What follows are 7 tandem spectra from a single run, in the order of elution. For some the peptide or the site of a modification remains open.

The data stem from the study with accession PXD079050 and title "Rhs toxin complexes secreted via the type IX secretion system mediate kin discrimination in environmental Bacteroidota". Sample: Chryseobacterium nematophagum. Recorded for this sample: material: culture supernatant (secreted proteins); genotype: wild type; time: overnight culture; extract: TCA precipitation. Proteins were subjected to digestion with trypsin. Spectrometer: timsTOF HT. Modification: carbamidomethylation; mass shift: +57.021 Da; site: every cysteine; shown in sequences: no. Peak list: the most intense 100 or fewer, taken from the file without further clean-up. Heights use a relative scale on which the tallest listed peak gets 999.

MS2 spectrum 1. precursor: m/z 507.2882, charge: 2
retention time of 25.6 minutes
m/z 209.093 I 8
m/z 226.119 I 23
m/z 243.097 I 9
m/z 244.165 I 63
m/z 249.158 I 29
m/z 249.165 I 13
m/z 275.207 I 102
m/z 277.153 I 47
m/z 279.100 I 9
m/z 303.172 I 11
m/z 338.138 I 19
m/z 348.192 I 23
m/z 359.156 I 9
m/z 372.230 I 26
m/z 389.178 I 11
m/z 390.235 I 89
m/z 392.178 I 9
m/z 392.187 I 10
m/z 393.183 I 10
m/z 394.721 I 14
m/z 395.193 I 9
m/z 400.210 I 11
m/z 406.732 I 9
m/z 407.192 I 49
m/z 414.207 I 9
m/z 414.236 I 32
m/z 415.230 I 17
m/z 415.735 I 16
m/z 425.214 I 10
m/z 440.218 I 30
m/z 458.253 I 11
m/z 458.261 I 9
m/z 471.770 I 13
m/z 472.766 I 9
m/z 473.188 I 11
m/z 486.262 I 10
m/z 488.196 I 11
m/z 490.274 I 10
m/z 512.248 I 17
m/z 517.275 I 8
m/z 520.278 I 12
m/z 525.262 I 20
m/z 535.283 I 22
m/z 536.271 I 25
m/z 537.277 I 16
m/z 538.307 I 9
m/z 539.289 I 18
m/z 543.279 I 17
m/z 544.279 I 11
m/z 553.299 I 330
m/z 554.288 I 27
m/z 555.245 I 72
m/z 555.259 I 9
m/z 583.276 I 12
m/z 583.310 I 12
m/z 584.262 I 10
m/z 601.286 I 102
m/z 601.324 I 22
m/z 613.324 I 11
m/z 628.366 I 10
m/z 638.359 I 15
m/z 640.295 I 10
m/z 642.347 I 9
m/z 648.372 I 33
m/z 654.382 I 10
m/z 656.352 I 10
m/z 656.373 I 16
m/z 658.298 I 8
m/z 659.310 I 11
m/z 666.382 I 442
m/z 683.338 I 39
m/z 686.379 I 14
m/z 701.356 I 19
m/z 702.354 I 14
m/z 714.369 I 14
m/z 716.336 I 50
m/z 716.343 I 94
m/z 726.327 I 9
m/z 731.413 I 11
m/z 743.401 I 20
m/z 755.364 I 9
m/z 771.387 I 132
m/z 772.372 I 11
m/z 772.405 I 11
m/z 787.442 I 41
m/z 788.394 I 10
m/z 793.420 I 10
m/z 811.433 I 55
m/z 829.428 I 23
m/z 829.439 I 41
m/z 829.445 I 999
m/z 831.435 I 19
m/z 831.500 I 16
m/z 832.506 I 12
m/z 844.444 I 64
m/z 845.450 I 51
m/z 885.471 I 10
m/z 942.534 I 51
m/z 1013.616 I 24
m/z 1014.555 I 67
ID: AIYLYDKK
Assignment confidence: confident, 99%
Runners-up: none in contention
Theoretical neutral mass: 1012.5593 Da; Precursor mass error: +2.5 ppm; Neutral mass: 1012.562 Da; Termini: one end was not made by the enzyme
Annotation: 275.207 = y2, 277.153 = y4^2+, 279.100 = int YD, 348.192 = b3, 372.230 = y3-H2O, 390.235 = y3, 407.192 = int YDK, 415.230 = y6^2+, 415.735 = y6^2+ iso1, 440.218 = int YLY, 471.770 = y7^2+, 520.278 = int LYDK, 535.283 = y4-H2O, 536.271 = y4-NH3, 537.277 = y4-NH3 iso1, 553.299 = y4, 555.245 = int YLYD, 648.372 = y5-H2O, 666.382 = y5, 811.433 = y6-H2O, 829.445 = y6, 942.534 = y7

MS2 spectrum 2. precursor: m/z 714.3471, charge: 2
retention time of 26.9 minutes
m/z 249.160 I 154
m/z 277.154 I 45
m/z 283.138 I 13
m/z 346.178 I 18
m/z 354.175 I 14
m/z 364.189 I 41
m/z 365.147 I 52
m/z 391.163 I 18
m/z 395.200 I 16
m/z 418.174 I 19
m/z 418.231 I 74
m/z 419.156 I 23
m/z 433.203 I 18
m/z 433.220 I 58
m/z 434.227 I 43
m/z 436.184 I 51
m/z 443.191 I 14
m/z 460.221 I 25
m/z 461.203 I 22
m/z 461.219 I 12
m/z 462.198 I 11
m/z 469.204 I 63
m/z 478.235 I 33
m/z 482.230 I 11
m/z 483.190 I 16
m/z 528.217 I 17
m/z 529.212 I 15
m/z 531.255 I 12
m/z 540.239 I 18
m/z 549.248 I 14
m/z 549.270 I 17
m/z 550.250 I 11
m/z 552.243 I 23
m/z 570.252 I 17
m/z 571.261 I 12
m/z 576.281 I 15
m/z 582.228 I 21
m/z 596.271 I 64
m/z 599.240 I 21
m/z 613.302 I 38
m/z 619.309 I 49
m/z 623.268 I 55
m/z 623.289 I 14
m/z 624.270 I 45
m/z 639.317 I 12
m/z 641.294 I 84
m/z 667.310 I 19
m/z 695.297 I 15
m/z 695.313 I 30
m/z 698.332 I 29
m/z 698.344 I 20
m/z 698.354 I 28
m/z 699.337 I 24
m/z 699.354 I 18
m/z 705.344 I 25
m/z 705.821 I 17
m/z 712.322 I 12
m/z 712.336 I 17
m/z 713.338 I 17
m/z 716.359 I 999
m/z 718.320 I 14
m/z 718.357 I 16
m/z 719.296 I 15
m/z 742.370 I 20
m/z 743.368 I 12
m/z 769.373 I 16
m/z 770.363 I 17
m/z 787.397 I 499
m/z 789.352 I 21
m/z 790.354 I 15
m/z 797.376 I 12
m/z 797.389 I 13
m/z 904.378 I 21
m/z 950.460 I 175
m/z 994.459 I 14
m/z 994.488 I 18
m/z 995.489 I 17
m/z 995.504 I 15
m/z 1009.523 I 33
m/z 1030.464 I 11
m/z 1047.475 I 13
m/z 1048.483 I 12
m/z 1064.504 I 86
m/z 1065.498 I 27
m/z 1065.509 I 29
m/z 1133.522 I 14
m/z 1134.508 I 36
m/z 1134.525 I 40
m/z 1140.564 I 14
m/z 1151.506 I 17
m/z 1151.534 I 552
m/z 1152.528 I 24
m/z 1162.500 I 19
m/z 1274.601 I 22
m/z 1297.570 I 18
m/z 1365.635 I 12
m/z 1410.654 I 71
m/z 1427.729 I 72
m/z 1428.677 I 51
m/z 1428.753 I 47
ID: YISNYAPN[+0.9840]AANTK
Assignment confidence: probable, 95%
Runners-up: none in contention
Theoretical neutral mass: 1426.6729 Da; Precursor mass error: +4.8 ppm; Neutral mass: 1426.680 Da
Annotation: 249.160 = a2, 277.154 = b2, 346.178 = b3-H2O, 364.189 = b3, 365.147 = int SNY, 436.184 = int SNYA, 460.221 = b4-H2O, 461.203 = b4-NH3, 469.204 = int PN[+0.9840]AAN, 478.235 = b4, 570.252 = int PN[+0.9840]AANT, 571.261 = int PN[+0.9840]AANT iso1, 576.281 = y11^2+, 613.302 = a5, 619.309 = y6, 623.289 = b5-H2O, 641.294 = b5, 695.297 = b6-NH3, 698.344 = y7-H2O, 705.344 = prec-H2O^2+, 705.821 = prec-NH3^2+, 712.336 = b6, 716.359 = y7, 769.373 = y8-H2O, 770.363 = y8-NH3, 787.397 = y8, 950.460 = y9, 1047.475 = y10-NH3, 1048.483 = y10-NH3 iso1, 1064.504 = y10, 1065.498 = y10 iso1, 1065.509 = y10 iso1, 1133.522 = y11-H2O, 1134.508 = y11-NH3, 1151.534 = y11, 1152.528 = y11 iso1, 1162.500 = b11-H2O

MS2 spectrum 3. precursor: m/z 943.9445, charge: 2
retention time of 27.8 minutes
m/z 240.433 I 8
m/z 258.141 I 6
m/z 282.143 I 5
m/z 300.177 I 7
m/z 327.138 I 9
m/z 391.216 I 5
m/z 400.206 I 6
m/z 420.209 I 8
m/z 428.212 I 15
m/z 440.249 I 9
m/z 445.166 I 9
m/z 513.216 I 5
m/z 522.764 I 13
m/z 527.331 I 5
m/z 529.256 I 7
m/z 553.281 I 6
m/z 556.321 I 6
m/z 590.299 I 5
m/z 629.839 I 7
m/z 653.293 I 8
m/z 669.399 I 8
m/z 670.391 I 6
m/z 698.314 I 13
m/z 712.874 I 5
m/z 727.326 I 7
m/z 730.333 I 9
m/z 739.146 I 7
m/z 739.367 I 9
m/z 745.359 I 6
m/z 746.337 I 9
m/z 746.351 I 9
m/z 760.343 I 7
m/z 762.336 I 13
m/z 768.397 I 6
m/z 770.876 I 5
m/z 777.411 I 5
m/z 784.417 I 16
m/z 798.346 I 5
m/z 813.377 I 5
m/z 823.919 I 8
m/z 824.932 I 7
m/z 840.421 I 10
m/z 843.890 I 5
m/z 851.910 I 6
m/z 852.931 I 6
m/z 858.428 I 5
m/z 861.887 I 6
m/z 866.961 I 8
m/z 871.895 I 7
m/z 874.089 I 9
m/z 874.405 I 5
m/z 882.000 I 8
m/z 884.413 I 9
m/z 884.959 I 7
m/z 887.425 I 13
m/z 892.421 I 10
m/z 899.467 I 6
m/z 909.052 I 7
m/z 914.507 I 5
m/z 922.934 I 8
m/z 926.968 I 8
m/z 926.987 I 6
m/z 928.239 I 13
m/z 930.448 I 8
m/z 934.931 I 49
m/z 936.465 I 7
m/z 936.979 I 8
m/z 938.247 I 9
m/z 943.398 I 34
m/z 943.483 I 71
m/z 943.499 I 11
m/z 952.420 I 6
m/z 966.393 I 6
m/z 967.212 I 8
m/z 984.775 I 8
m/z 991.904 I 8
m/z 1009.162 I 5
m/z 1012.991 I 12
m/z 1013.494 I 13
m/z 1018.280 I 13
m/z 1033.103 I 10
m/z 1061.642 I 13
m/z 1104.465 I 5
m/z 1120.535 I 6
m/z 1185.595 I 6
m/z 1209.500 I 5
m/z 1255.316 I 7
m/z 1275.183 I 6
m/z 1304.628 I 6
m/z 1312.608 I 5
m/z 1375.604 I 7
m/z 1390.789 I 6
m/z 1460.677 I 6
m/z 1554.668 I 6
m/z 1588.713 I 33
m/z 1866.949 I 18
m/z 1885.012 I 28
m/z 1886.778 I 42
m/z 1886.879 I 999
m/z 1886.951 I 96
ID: NAIEKIDNDQ[+0.9840]YYGQSK
Assignment confidence: unlikely, 20%
Runners-up: NAIEKIDNDQYYGQ[+0.9840]SK, unlikely, 15%; NAIEKIDN[+0.9840]DQYYGQSK, unlikely, 10%
Positional isomers that this scan does not fully resolve.
Neutral mass: 1885.874 Da
Annotation (top candidate): 282.143 = b3-NH3, 428.212 = b4, 653.293 = b11^2+, 669.399 = b6, 730.333 = y12^2+, 745.359 = y6, 784.417 = b7, 861.887 = b15-H2O^2+, 874.405 = y7, 934.931 = prec-H2O^2+, 1588.713 = y13, 1886.879 = prec

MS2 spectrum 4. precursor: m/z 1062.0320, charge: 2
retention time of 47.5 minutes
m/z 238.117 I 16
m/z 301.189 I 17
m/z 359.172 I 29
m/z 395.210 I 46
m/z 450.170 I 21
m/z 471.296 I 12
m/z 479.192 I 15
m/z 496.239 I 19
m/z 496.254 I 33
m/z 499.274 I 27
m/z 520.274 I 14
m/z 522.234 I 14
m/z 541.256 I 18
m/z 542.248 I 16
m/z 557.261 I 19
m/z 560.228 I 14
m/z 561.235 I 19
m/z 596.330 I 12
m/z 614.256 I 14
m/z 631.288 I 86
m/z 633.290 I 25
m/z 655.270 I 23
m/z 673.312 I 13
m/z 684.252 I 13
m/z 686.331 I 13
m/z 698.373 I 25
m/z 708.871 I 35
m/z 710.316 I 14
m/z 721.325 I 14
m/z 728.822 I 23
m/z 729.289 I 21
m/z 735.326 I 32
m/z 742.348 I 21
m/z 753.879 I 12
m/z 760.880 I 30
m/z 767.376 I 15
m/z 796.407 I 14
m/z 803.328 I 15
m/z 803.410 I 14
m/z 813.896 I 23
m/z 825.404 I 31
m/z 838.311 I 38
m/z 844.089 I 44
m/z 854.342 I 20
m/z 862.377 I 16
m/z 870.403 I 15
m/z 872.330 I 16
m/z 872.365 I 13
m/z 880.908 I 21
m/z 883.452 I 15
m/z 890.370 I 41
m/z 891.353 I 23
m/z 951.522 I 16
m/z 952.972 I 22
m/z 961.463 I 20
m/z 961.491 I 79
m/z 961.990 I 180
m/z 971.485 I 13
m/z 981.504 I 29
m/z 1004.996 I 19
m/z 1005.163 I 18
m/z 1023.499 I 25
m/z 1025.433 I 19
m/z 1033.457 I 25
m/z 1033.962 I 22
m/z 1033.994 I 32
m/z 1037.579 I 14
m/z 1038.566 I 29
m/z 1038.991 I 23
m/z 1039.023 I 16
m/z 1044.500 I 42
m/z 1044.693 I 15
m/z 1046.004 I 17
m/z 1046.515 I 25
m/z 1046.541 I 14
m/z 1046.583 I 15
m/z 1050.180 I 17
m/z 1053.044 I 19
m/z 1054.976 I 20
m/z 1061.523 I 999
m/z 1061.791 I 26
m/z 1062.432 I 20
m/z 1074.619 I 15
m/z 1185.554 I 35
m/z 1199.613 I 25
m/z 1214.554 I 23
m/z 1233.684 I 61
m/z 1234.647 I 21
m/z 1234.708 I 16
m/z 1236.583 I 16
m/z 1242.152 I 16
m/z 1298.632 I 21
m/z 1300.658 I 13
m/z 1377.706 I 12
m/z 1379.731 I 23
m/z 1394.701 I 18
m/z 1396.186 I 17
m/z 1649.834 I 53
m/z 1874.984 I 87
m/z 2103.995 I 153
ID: NSPFNAN[+0.9840]GSPVVIETVTYGR
Assignment confidence: possible, 55%
Runners-up: NSPFN[+0.9840]ANGSPVVIETVTYGR, unlikely, 35%
Positional isomers that this scan does not fully resolve.
Taxon: Chryseobacterium nematophagum; Neutral mass: 2122.049 Da
Annotation (top candidate): 359.172 = int PFN, 395.210 = y3, 496.254 = y4, 614.256 = b6-NH3, 631.288 = b6, 729.289 = b7-NH3, 803.328 = b8, 825.404 = y7, 872.365 = b9-H2O, 890.370 = b9, 952.972 = y18-NH3^2+, 961.491 = y18^2+, 961.990 = y18^2+ iso1, 1004.996 = y19^2+, 1037.579 = y9, 1185.554 = b12, 1233.684 = y11, 1298.632 = b13

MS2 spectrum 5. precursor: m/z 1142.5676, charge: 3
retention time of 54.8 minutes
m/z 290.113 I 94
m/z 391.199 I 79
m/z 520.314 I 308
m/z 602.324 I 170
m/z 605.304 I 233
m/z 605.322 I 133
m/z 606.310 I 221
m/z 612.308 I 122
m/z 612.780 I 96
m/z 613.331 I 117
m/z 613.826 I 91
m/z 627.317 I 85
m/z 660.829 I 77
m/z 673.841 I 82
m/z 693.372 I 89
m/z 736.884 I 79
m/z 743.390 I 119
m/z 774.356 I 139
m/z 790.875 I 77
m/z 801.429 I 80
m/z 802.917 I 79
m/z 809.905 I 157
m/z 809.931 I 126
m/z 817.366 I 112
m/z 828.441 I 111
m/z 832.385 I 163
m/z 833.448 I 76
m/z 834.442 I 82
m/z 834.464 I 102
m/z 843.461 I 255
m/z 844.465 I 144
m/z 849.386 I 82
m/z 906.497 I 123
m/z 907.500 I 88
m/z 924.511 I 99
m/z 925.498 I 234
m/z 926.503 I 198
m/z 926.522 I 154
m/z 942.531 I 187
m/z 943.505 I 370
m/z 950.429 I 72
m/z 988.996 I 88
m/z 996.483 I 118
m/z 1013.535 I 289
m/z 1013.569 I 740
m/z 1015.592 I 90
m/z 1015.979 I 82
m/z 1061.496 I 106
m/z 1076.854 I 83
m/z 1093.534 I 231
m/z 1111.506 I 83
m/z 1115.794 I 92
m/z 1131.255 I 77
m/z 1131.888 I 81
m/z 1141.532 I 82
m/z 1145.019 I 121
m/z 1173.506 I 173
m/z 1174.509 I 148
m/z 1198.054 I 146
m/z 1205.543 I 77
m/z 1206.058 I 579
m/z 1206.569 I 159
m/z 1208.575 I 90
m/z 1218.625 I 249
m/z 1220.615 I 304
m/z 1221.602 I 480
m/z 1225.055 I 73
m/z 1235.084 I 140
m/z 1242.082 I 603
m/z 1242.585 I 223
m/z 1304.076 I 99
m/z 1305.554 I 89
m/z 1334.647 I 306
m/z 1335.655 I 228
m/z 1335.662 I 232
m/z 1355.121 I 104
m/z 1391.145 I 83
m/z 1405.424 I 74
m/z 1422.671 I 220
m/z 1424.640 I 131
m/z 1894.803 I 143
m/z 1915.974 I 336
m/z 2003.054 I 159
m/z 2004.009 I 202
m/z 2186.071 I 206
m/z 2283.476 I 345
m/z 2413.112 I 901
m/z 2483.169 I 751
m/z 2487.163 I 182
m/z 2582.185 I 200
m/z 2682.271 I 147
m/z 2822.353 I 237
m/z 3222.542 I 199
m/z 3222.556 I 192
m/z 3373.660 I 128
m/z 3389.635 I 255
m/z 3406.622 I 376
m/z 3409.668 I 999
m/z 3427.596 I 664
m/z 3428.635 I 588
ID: unassigned
Neutral mass: 3424.681 Da

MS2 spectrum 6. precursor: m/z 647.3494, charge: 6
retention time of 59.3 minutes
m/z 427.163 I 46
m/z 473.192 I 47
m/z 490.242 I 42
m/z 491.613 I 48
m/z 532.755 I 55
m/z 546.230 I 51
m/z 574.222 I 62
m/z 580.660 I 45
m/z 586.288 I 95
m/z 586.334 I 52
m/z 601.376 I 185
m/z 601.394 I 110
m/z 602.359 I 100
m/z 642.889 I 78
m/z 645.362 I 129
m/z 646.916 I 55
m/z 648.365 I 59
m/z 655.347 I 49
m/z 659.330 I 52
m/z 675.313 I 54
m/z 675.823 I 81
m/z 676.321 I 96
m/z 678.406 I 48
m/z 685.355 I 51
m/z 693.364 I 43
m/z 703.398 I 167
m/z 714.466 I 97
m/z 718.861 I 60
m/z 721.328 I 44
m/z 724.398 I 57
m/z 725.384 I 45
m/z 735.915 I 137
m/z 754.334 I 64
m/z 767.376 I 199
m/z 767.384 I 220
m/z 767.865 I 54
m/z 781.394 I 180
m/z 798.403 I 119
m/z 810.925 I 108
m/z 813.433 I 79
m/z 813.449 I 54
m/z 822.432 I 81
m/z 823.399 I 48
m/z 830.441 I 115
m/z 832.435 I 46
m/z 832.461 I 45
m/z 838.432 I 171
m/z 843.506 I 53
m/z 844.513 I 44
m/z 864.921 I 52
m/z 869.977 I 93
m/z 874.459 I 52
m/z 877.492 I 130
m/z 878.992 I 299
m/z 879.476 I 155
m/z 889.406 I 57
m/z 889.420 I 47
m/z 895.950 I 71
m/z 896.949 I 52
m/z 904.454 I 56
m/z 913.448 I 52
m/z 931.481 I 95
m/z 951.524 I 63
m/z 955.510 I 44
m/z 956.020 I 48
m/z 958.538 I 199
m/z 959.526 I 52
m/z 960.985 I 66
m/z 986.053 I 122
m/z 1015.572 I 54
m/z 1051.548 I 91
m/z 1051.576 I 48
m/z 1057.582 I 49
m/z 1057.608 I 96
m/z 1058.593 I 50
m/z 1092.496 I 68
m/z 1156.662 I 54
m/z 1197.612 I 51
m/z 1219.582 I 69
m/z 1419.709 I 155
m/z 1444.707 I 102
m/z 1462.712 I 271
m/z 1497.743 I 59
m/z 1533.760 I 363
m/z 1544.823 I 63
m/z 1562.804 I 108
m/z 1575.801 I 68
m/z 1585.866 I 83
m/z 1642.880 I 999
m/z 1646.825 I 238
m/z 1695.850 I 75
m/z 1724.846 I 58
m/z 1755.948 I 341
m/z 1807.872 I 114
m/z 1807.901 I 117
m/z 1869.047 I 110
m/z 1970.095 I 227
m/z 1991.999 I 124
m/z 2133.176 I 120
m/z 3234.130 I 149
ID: AIELKPDMANAHQNLVYTIIGDDAKVVDEINALRK with an M+1 precursor
Assignment confidence: confident, 98%
Runners-up: none in contention
Theoretical neutral mass: 3877.0408 Da; Neutral mass: 3878.053 Da (M+1 peak)
Annotation: 601.376 = y5, 642.889 = y11^2+, 678.406 = y12^2+, 714.466 = y6, 735.915 = y13^2+, 767.376 = b14^2+, 813.433 = y15-NH3^2+, 843.506 = y7, 844.513 = y7 iso1, 869.977 = y16-NH3^2+, 958.538 = y8, 1057.608 = y9, 1156.662 = y10, 1419.709 = b13, 1533.760 = b14, 1585.866 = y14, 1642.880 = y15, 1646.825 = b15, 1755.948 = y16, 1869.047 = y17, 1970.095 = y18, 1991.999 = b18-H2O, 2133.176 = y19

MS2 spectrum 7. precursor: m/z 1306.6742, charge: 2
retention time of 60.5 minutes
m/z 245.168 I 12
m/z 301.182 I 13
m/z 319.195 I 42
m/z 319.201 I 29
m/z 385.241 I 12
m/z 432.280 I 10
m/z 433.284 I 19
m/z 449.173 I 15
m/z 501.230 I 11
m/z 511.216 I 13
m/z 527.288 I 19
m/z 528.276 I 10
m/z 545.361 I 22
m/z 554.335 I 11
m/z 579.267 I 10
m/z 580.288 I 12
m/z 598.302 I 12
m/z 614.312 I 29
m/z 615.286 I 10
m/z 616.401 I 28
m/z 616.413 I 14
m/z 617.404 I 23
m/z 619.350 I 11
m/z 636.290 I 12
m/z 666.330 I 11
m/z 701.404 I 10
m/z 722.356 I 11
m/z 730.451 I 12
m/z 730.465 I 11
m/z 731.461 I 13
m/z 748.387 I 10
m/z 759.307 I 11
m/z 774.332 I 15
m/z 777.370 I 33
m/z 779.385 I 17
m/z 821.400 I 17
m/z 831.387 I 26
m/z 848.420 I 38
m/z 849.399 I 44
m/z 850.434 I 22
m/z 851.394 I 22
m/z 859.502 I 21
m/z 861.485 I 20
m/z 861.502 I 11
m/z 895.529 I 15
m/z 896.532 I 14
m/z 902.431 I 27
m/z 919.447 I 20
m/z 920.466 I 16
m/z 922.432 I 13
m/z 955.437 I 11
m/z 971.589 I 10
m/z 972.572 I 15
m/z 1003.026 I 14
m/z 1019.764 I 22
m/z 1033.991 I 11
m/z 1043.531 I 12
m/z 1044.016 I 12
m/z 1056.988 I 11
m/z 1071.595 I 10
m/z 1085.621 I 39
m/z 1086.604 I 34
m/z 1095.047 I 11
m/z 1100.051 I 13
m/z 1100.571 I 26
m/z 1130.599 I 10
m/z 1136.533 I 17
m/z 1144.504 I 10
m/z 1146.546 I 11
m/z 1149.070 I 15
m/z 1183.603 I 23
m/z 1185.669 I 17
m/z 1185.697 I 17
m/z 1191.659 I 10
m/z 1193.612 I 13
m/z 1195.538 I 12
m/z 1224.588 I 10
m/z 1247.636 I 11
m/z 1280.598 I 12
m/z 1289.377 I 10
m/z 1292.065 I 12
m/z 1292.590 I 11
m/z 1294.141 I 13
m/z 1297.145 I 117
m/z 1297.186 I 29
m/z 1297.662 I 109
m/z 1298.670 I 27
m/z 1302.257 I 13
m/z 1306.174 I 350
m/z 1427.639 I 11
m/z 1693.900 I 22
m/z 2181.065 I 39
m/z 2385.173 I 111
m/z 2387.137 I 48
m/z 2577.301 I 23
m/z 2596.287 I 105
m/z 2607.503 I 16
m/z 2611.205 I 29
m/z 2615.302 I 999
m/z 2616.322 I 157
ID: LIGENSYAATDSGFVNLQ[+0.9840]NALIATK with an M+1 precursor
Assignment confidence: probable, 90%
Runners-up: none in contention
Theoretical neutral mass: 2610.3177 Da; Taxon: Chryseobacterium nematophagum; Neutral mass: 2611.334 Da (M+1 peak)
Annotation: 301.182 = y3-H2O, 319.195 = y3, 432.280 = y4, 527.288 = b5, 545.361 = y5, 614.312 = b6, 616.401 = y6, 617.404 = y6 iso1, 730.451 = y7, 777.370 = b7, 831.387 = b8-NH3, 848.420 = b8, 859.502 = y8, 902.431 = b9-NH3, 919.447 = b9, 972.572 = y9, 1086.604 = y10, 1100.051 = y21^2+, 1185.697 = y11, 1297.145 = prec-H2O^2+, 1297.662 = prec-NH3^2+, 2181.065 = y21-H2O, 2385.173 = y23